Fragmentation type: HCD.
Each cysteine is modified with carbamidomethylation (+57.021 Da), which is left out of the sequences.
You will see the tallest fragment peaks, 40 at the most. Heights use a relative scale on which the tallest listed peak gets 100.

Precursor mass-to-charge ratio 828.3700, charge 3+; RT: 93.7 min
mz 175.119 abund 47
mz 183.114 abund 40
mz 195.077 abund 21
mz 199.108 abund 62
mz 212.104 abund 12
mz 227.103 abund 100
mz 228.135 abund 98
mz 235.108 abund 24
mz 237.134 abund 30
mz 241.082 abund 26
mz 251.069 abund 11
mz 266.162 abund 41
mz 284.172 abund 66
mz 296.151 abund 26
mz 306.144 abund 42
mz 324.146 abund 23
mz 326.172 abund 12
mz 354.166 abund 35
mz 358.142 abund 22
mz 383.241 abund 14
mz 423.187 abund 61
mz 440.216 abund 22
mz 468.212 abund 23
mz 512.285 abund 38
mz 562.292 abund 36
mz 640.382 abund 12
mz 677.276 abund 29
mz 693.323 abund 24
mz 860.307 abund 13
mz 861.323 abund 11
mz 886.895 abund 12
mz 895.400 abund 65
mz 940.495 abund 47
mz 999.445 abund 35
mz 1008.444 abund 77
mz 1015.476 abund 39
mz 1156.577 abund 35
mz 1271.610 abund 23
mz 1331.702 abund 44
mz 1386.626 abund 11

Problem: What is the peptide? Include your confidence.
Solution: (pyro)-QELNPEMGTDNDSENWKEVHK, 0.99

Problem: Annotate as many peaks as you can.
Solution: 284.172 [y2], 383.241 [y3], 512.285 [y4], 640.382 [y5], 940.495 [y7], 1156.577 [y9], 1271.610 [y10], 693.323 [y11^2+], 895.400 [y15^2+], 1008.444 [y17^2+], 241.082 [b2], 354.166 [b3], 468.212 [b4], 266.162 [y2-H2O], 886.895 [y15-NH3^2+], 999.445 [y17-H2O^2+], 677.276 [b6-NH3], 326.172 [a3], 440.216 [a4], 199.108 [int(PE-CO)], 212.104 [int(NP)], 227.103 [int(PE)], 228.135 [int(LN)], 237.134 [int(VH)], 358.142 [int(PEM)]